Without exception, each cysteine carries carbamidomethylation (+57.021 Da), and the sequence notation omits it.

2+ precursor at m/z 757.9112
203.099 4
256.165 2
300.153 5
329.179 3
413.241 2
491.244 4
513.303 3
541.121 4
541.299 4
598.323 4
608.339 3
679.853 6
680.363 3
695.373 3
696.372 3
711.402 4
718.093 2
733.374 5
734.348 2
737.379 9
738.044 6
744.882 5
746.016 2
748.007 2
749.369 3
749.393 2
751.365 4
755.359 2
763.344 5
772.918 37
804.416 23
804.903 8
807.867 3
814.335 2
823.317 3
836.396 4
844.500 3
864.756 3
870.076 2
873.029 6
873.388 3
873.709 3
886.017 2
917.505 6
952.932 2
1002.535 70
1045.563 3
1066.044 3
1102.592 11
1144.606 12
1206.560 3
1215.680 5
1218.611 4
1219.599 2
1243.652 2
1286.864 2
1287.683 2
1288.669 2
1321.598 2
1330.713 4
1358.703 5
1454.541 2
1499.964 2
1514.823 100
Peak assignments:
804.42: y8
917.51: y9
1045.56: y10
1102.59: y11
1215.68: y12
608.34: y12^2
300.15: b3
413.24: b4
598.32: b6
711.40: b7
749.39: precursor-17^2
1514.82: precursor
Proposed peptides: {"DAILGQIGAGTTEIR": "probable, 90%"}
Chemical formula: C64H111N19O23; Error: -1.4 ppm; Cleavages seen: 5 of 14; Protein's organism: Cuniculiplasma divulgatum

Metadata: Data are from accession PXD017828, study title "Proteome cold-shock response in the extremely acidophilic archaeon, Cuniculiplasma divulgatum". Sampled organism(s): Cuniculiplasma divulgatum. Peptides were generated by digestion with trypsin.